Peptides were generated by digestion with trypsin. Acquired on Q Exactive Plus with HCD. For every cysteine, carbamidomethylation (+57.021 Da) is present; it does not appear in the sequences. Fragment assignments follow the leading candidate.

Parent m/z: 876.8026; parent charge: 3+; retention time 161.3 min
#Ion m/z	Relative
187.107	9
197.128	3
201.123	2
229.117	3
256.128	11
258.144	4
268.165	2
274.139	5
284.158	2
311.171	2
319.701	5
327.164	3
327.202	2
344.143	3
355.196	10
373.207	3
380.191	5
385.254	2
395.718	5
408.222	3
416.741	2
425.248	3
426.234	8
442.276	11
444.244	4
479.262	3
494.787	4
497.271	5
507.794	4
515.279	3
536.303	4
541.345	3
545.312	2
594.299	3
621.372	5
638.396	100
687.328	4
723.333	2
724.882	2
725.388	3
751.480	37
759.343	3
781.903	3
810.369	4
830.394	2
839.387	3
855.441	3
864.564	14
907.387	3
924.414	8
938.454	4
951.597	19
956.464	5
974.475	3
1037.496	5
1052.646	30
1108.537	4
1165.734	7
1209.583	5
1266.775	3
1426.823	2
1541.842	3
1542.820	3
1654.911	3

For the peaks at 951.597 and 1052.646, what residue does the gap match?
gap=101.049; residue=threonine (T); residue mass=101.048

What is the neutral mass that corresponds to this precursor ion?
2627.386 Da, i.e. (m/z − 1.00728) × 3.

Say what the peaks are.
{"b2": 187.11, "internal PV": 197.13, "internal TV": 201.12, "internal LN[Deamidated]": 229.12, "b3-H2O": 256.13, "internal SVA": 258.14, "internal GPI": 268.17, "b3": 274.14, "y6^2": 319.70, "b4-H2O": 355.20, "b4": 373.21, "y3": 385.25, "y4-NH3": 425.25, "b5-H2O": 426.23, "y4": 442.28, "b5": 444.24, "b6-H2O": 497.27, "b6": 515.28, "y5": 541.35, "y6-NH3": 621.37, "y6": 638.40, "b8": 687.33, "y7": 751.48, "y8": 864.56, "y9": 951.60, "b11-H2O": 956.46, "b11": 974.48, "y10": 1052.65, "y11": 1165.73, "y12": 1266.78, "y14": 1541.84, "y15": 1654.91}

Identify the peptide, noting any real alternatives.
SVSVAAGDSTVLN[Deamidated]CTLTSLLPVGPIR (prob. 98%)

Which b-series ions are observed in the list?
b2, b3, b4, b5, b6, b8 and b11.